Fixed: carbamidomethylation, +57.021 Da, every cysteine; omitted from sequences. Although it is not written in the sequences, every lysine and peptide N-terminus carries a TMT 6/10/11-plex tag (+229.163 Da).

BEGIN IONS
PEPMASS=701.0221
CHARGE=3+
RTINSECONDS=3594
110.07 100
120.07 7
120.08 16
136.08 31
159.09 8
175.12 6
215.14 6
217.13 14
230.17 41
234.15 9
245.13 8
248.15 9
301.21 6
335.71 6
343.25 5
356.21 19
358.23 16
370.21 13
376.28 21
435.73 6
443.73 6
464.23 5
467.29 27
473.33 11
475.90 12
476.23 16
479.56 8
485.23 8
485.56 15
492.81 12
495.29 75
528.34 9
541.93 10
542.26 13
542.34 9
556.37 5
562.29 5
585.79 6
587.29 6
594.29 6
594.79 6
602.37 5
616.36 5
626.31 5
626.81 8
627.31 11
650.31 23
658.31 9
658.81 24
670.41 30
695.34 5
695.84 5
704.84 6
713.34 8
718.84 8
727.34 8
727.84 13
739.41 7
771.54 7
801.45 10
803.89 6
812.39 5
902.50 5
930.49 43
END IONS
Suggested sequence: AGHPFMWNEHLGYVLT
Confidence in the match: very high, 99%
Modified residues: only the fixed ones | Mass error: -0.4 ppm | Explained intensity: 50% | Cleavages seen: 10 of 15 | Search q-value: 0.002 | Protein: Creatine kinase M-type (Ckm, P07310) | Protein positions: 267-282
Assignments: 110.07 is imm. H | 120.07 is y1 | 120.08 is imm. F | 136.08 is imm. Y | 159.09 is imm. W | 215.14 is y2-H2O | 217.13 is internal PF-CO | 230.17 is whole tag | 245.13 is internal PF | 248.15 is b3^2+ | 301.21 is b1 | 358.23 is b2 | 370.21 is b5^2+ | 435.73 is b6^2+ | 467.29 is a3 | 495.29 is b3 | 585.79 is b8^2+ | 650.31 is b9^2+ | 718.84 is b10^2+ | 739.41 is b5 | 803.89 is b12^2+

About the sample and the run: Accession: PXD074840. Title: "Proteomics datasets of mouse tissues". Species of origin: Mus musculus. The sample: strain: C57BL/6N; sex: male and female mixed in TMT set. Proteolysis: trypsin. Mass spectrometer: Orbitrap Exploris 240. Fragmentation method: HCD.